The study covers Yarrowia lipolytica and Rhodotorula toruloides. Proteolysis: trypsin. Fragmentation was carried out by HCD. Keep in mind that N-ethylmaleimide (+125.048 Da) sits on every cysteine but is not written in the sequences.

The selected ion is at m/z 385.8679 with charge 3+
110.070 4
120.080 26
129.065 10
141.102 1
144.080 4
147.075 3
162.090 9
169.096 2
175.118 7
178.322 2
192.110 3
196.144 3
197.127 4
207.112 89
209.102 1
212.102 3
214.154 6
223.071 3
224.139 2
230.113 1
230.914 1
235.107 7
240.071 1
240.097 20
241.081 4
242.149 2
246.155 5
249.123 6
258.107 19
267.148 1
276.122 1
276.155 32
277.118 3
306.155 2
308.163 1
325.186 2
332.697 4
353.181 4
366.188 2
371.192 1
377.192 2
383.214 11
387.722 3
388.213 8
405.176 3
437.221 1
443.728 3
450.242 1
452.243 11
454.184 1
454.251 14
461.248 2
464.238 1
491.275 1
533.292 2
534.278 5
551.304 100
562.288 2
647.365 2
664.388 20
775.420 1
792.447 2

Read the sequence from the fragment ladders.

The precursor m/z of 385.8679 at charge 3+ translates to a neutral mass of 1154.582 Da.

From a start of water plus a proton (19.018), the y ions read from the C-terminal end:
y1 175.118: +156.100 = R
y2 246.155: +71.037 = A
y3 383.214: +137.059 = H
y4 454.251: +71.037 = A
y5 551.304: +97.053 = P
y6 664.388: +113.084 = L/I
y7 792.447: +128.059 = Q
MH+ - last y ion: 363.14 = an unassigned stretch

These steps get as far as (363.14 Da)QLPAHAR, leaving the gaps open. Mass does not tell L from I, so L stands for either.

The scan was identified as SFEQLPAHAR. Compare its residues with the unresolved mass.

The gap of 363.14 is SFE, calculated 363.143.
Peptide mass: 1154.583 Da (calculated).

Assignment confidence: 99%
Matched peaks: 551.304 (y5), 207.112 (a2), 276.155 (y5(2+)), 120.080 (Imm-F), 664.388 (y6), 240.097 (int(EQ-H2O)), 258.107 (int(EQ)), 454.251 (y4), 452.243 (y8-H2O(2+)), 383.214 (y3), 388.213 (y7-NH3(2+)), 235.107 (b2), 175.118 (y1), 214.154 (int(QL-CO)), 249.123 (int(FE-CO)), 534.278 (y5-NH3), 246.155 (y2), 332.697 (y6(2+)), 353.181 (int(EQL-H2O)), 110.070 (Imm-H), 277.118 (int(FE)), 192.110 (y3(2+)), 405.176 (int(FEQ)), 792.447 (y7), 306.155 (int(PAH)), 461.248 (y8(2+)), 366.188 (y3-NH3), 169.096 (int(PA)), 377.192 (int(PAHA)), 242.149 (int(QL)), 647.365 (y6-NH3), 775.420 (y7-NH3), 371.192 (int(EQL)), 230.113 (int(EQ-CO)), 437.221 (y4-NH3), 141.102 (int(PA-CO)), 209.102 (int(AH))